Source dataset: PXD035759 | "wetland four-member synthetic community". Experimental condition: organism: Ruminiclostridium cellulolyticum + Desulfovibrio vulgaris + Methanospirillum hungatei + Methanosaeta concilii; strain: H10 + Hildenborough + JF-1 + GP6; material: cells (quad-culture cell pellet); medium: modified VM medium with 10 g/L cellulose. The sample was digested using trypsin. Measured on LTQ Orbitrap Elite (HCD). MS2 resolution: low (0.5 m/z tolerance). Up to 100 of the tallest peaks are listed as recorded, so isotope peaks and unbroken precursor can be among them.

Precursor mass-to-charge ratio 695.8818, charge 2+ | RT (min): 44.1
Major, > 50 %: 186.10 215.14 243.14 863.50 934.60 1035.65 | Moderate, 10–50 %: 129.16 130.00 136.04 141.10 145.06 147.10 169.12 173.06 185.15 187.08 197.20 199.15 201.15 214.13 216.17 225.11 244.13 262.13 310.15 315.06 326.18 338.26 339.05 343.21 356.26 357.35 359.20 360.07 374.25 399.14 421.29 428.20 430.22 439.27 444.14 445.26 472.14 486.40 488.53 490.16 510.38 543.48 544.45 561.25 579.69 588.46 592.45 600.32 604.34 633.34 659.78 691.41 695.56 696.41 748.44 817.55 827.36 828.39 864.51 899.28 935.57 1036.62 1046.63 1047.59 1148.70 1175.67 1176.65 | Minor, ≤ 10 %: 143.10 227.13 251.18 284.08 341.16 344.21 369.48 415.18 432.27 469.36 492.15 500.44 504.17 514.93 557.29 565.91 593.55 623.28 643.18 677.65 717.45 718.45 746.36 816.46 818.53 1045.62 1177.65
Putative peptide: ELITADGVFANIK
Confidence: near certain
Modifications: none | Theoretical neutral mass: 1389.7504 Da | Matched intensity: 39% | Protein match: Cellulosome anchoring protein cohesin region (Ccel_0728, B8I7V0) | Organism: Ruminiclostridium cellulolyticum | Neutral mass: 1389.749 Da | Specificity: one end was not made by the enzyme
Marked peaks: a2 = 215.14; b2 = 243.14; y10 = 1035.65; y8 = 863.50; y9 = 934.60; y7 = 748.44; y10 13C = 1036.62; y5 = 592.45; y1-H2O = 129.16; b4-H2O = 439.27; y8 13C = 864.51; y9 13C = 935.57; y1 = 147.10; y4 = 445.26; y3 = 374.25; y11 = 1148.70; b2-H2O = 225.11; b3-H2O = 338.26; y6 = 691.41; b5-H2O = 510.38; b3 = 356.26; a5 = 500.44; y5 13C = 593.55